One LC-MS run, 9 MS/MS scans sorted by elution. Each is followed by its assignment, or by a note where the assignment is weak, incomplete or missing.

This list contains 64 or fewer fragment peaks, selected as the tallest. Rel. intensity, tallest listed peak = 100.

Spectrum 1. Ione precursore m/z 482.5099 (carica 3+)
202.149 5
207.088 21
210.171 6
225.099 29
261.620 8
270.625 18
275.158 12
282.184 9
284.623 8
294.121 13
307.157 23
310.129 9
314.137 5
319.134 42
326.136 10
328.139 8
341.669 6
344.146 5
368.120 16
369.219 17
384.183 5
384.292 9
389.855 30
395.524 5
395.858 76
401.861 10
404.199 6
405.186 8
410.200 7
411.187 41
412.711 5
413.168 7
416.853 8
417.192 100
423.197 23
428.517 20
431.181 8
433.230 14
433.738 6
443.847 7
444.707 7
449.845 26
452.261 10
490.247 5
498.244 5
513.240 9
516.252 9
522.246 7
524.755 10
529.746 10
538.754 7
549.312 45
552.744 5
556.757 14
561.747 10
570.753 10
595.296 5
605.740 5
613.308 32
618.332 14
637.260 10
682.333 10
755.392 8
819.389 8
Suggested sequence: HSHS(+79.97)HS(+79.97)PM(+15.99)STR(+6.02) 60% / HS(+79.97)HSHS(+79.97)PM(+15.99)STR(+6.02) 40%
Fragment matches for the leading candidate:
549.312  y5-CH4SO
613.308  y5
225.099  b2
449.845  precursor-H3PO4+++
307.157  y5++
207.088  b2-H2O
369.219  y3
368.120  b6-H3PO4++
275.158  y5-CH4SO++
682.333  y6-H3PO4
516.252  y4
282.184  y2
819.389  y7-H3PO4
431.181  b4-H3PO4
284.623  b5-H3PO4++
410.200  y7-H3PO4++
341.669  y6-H3PO4++
605.740  y10-H3PO4++
498.244  y4-H2O
344.146  b3-H2O
595.296  y5-H2O

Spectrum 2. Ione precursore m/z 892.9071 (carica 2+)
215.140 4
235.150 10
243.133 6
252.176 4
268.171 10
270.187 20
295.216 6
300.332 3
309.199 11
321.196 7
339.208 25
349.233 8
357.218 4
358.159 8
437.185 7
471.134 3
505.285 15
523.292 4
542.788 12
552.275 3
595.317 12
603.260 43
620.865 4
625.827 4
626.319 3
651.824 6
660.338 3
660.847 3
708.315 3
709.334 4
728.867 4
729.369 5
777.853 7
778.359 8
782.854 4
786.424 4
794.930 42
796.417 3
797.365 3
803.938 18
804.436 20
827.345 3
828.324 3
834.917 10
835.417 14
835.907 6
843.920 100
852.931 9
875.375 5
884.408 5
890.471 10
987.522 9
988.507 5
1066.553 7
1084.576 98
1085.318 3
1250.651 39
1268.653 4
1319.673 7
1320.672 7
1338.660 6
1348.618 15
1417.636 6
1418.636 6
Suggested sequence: K(+4.03)HS(+79.97)PS(+79.97)PPPPTPTESR(+6.02) 99%
Fragment matches:
843.920  precursor-H3PO4++
1084.576  y10
603.260  b5-H3PO4
1250.651  y12-H3PO4
339.208  b3-H3PO4
270.187  b2
1348.618  y12
542.788  y10++
595.317  y5
890.471  y8
268.171  y2
987.522  y9
778.359  y14-H3PO4++ 13C
437.185  b3
777.853  y14-H3PO4++
1418.636  y13-H3PO4 13C
1417.636  y13-H3PO4
625.827  y12-H3PO4++
709.334  y13-H3PO4++
252.176  b2-H2O
797.365  b7-H3PO4

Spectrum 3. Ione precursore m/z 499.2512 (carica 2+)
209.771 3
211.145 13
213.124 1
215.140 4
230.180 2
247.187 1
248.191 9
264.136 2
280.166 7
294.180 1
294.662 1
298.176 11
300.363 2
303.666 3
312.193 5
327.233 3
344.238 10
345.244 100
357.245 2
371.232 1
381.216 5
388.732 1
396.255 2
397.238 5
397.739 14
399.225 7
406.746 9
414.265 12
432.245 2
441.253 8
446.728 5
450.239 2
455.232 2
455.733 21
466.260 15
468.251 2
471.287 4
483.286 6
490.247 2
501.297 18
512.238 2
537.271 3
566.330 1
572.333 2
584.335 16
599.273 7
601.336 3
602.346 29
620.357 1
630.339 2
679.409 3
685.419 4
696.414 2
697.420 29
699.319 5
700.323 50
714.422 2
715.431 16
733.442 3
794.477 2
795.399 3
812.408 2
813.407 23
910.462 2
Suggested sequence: SPITSS(+79.97)PPK(+4.03) 99%
Fragment matches:
345.244  y3
700.323  y6
602.346  y6-H3PO4
813.407  y7
455.733  y8++
501.297  y5-H3PO4
715.431  y7-H3PO4
211.145  internal-PI
414.265  y4-H3PO4
298.176  b3
248.191  y2
406.746  y8-H3PO4++
280.166  b3-H2O
599.273  y5
399.225  b4
381.216  b4-H2O
446.728  y8-H2O++
312.193  internal-PIT
215.140  internal-IT
327.233  y3-H2O
795.399  y7-H2O
230.180  y2-H2O
512.238  y4
468.251  b5-H2O
490.247  precursor-H2O++
910.462  y8
294.180  internal-PIT-H2O
371.232  a4

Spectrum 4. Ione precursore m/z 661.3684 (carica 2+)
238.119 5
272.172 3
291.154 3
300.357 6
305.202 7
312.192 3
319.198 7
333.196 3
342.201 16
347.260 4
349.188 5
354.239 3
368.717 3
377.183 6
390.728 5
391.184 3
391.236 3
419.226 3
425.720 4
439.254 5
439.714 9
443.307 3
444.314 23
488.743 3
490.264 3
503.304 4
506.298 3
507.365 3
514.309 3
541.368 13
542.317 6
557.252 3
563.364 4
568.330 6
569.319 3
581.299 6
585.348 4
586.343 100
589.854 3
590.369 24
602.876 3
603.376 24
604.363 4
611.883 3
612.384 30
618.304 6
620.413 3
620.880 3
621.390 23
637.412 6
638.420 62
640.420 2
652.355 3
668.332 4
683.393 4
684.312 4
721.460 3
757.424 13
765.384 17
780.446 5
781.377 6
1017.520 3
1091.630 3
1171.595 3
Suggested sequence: R(+6.02)AAPTT(+79.97)PPPPVK(+4.03) 98%
Fragment matches:
586.343  b6-H3PO4
638.420  y6
612.384  precursor-H3PO4++
621.390  y6-NH3
444.314  y4
342.201  b7-H3PO4++
541.368  y5
439.714  b8++
305.202  b3
781.377  b7
439.254  b9-H3PO4++
780.446  b8-H3PO4
390.728  b8-H3PO4++
683.393  b7-H3PO4
347.260  y3
503.304  b5
684.312  b6
652.355  precursor-H2O++
1171.595  b11
391.236  internal-PPPV
391.184  b7++
1017.520  y9
721.460  y7-H3PO4

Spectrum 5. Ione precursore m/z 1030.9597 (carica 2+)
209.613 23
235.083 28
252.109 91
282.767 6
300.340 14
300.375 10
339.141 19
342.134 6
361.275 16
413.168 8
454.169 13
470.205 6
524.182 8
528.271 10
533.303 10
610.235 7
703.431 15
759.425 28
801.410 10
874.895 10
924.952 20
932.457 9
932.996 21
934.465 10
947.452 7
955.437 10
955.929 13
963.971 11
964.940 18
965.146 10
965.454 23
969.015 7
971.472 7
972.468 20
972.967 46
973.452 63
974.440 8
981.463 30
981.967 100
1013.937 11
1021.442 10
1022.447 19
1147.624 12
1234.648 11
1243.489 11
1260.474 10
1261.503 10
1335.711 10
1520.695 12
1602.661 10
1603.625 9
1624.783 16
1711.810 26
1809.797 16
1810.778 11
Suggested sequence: NHSDSSTSESEVSSVS(+79.97)PLK(+4.03) 98%
Fragment matches:
981.967  precursor-H3PO4++
252.109  b2
235.083  b2-NH3
1711.810  y17-H3PO4
1022.447  precursor-NH3++
339.141  b3
1809.797  y17
361.275  y3
1624.783  y16-H3PO4
703.431  y7-H3PO4
454.169  b4
1147.624  y11-H3PO4
1520.695  y14
1234.648  y12-H3PO4
528.271  y4
1602.661  b16-H3PO4
801.410  y7

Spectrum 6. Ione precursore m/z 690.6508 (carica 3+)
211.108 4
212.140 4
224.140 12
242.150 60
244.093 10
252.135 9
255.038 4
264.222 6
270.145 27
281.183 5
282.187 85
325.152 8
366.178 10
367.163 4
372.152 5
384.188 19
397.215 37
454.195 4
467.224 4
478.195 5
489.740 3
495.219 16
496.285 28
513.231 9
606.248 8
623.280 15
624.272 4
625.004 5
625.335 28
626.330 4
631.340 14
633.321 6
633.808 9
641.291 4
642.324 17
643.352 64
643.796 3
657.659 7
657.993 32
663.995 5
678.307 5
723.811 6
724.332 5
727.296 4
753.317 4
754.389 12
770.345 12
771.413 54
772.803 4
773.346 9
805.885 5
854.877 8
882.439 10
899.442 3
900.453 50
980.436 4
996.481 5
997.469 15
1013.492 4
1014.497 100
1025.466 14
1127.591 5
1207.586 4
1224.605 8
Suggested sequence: S(+79.97)R(+6.02)SR(+6.02)S(+79.97)PHEAGFC(+57.02)VYLK(+4.03) 30% / SR(+6.02)S(+79.97)R(+6.02)S(+79.97)PHEAGFC(+57.02)VYLK(+4.03) 30% / S(+79.97)R(+6.02)S(+79.97)R(+6.02)SPHEAGFC(+57.02)VYLK(+4.03) 5% / another sequence or form 35%
Fragment matches for the leading candidate:
657.993  precursor-H3PO4+++
773.346  b13-H3PO4++
854.877  b14-H3PO4++
264.222  y2
723.811  b12-H3PO4++
772.803  b12++
643.796  b11-H3PO4++

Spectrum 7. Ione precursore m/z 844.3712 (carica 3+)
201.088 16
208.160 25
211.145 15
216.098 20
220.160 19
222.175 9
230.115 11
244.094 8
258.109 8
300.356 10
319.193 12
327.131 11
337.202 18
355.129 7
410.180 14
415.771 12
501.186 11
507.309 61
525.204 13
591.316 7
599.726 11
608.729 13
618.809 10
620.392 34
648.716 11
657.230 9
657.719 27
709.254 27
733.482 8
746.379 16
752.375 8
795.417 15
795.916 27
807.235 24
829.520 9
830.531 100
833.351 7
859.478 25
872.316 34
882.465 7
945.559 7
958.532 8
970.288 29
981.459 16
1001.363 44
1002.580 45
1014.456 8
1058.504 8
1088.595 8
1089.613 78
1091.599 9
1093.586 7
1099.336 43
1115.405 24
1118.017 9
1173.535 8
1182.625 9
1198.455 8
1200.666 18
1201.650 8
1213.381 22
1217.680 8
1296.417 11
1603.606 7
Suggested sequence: HGSGADS(+79.97)DYENTQSGDPLLGLEGK(+4.03) 99%
Fragment matches:
830.531  y8
1089.613  y11
507.309  y5
1002.580  y10
1001.363  b10-H3PO4
1099.336  b10
620.392  y6
872.316  b9-H3PO4
970.288  b9
709.254  b8-H3PO4
657.719  b12++
208.160  y2
807.235  b8
1115.405  b11-H3PO4
1213.381  b11
216.098  internal-NT
337.202  y3
211.145  internal-PL
410.180  b5
608.729  b12-H3PO4++
525.204  b6
415.771  y8++
319.193  y3-H2O
230.115  internal-TQ
648.716  b12-H2O++
501.186  b10-H3PO4++
1296.417  b12-H2O
244.094  internal-EN
733.482  y7
1217.680  y12
945.559  y9
355.129  b8-H3PO4++
1603.606  b16-H3PO4

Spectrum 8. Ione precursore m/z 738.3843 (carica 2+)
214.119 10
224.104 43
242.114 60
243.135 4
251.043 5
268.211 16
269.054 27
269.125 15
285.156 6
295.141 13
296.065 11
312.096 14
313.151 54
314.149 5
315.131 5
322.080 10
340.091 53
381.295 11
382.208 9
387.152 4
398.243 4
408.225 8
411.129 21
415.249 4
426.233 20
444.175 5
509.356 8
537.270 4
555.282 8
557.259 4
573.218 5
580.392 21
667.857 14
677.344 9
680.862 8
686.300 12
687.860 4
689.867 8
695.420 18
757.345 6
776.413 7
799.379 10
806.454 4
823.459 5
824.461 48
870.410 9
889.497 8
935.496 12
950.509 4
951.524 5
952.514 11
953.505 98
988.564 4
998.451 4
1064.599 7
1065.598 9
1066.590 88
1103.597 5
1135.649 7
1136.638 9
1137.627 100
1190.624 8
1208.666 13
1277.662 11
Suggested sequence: TPSSDVLVFDYTK(+4.03) 90%
Fragment matches:
1277.662  y11
677.344  y5
889.497  y7
1190.624  y10
776.413  y6
1103.597  y9
415.249  y3
687.860  y12++
988.564  y8

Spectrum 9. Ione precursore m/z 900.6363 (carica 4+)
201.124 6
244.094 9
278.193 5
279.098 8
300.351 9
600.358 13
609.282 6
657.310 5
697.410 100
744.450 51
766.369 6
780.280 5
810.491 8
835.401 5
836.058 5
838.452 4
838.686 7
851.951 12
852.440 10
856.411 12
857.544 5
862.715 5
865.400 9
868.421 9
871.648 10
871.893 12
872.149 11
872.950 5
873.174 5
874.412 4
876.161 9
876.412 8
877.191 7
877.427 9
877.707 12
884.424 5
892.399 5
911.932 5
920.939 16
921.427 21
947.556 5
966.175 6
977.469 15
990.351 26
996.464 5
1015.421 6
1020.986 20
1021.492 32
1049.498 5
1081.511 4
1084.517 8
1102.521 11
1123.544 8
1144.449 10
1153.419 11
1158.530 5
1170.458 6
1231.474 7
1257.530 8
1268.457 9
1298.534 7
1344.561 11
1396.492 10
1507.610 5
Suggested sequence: K(+4.03)GTC(+57.02)S(+79.97)DQEYDQYSLEDEEEFDHLPPPQPR(+6.02) 60% / K(+4.03)GT(+79.97)C(+57.02)SDQEYDQYSLEDEEEFDHLPPPQPR(+6.02) 25%
Fragment matches for the leading candidate:
697.410  y6
1021.492  y17++ 13C
990.351  b8
1020.986  y17++
920.939  y15++
977.469  y16++
600.358  y5
856.411  y14++
1153.419  b9
1102.521  y18++
1396.492  b11
1268.457  b10
244.094  internal-DQ
279.098  internal-YD
810.491  y7
1298.534  b11-H3PO4
201.124  internal-SL
1170.458  b10-H3PO4
278.193  y2
947.556  y8
780.280  b12++
911.932  y15-H2O++

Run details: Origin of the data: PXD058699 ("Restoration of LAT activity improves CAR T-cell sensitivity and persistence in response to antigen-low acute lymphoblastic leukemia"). The sample derives from Homo sapiens. Peptides were produced with trypsin as the protease. Measured on Q Exactive HF-X (HCD).